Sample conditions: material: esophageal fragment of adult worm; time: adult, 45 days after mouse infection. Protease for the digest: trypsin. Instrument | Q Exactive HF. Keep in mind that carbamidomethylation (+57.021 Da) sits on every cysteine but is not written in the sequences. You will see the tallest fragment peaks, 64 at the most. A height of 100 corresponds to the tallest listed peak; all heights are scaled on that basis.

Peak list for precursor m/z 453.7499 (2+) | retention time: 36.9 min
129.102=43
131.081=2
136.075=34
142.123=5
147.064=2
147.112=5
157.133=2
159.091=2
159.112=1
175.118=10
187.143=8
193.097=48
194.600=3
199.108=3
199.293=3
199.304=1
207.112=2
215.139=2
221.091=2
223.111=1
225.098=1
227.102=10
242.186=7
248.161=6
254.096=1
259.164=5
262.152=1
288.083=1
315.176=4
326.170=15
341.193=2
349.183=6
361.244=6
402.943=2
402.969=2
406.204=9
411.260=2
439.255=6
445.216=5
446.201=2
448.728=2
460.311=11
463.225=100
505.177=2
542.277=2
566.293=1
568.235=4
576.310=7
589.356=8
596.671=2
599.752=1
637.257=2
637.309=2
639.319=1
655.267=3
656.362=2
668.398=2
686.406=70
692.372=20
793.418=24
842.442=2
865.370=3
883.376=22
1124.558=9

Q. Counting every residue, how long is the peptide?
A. 8 amino acid residues.

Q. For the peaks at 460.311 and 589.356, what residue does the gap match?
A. A difference of 129.045 is observed; it matches glutamate (E), residue mass 129.043.

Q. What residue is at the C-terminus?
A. Lysine, symbol K.

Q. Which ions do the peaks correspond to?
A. 129.102 y1-18, 136.075 immonium Y, 147.112 y1, 193.097 a2, 221.091 b2, 248.161 y2, 326.170 internal PEV, 361.244 y3, 439.255 internal PEVL, 460.311 y4, 589.356 y5, 668.398 y6-18, 686.406 y6

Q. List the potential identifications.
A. GYPEVLTK
Match probability: 0.99
Likely interfering peptide: LKSEDVHSVELIGGSSR [z=4] - 175.118 y1, 242.186 b2, 262.152 y2, 349.183 y3, 406.204 y4, 463.225 y5, 576.310 y6, 1124.558 b10